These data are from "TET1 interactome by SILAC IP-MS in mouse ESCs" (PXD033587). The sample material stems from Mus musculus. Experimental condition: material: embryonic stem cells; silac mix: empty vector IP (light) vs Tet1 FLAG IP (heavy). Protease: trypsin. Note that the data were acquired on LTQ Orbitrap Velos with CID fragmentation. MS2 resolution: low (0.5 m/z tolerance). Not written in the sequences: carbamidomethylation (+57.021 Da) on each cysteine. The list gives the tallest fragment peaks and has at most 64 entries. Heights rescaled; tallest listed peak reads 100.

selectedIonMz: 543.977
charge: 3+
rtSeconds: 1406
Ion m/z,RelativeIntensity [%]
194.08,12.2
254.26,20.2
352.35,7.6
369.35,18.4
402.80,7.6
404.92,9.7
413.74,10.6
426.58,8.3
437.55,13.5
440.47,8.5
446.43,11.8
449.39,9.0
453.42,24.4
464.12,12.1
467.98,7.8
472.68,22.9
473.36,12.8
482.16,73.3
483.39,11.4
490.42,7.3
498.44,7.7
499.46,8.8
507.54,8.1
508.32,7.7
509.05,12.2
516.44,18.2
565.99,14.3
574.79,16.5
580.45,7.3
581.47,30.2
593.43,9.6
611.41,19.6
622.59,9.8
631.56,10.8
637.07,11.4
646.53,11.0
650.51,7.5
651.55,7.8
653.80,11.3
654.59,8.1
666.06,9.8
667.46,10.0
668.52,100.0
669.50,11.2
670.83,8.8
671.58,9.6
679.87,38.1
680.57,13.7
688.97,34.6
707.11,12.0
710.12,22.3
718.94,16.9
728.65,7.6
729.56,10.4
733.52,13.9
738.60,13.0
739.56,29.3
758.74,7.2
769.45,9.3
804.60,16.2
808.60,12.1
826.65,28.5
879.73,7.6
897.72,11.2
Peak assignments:
* 254.26 = y2
* 369.35 = y3
* 581.47 = y5
* 668.52 = y6
* 739.56 = y7
* 826.65 = y8
* 897.72 = y9
* 449.39 = y9++
* 718.94 = y14++
* 646.53 = b6
* 733.52 = b7
* 804.60 = b8
* 402.80 = b8++
* 446.43 = b9++
* 482.16 = b10++
* 631.56 = b13++
* 688.97 = b14++
* 738.60 = b15++
* 352.35 = y3-NH3
* 650.51 = y6-H2O
* 651.55 = y6-NH3
* 622.59 = b13-H2O++
* 679.87 = b14-H2O++
* 516.44 = b11-H2O++ or b5-NH3
* 669.50 = y6 isotope
Match: GK[Label:13C(6)15N(2)]PQNLSASASVLDVK[Label:13C(6)15N(2)] 0.99
Modified residues: a heavy SILAC label on K2 and a heavy SILAC label on K16
Intensity explained: 56%
Cleavages seen: 10 of 15
From protein: Sal-like protein 4 (Sall4, Q8BX22)
Organism: Mus musculus
Neutral mass: 1628.909 Da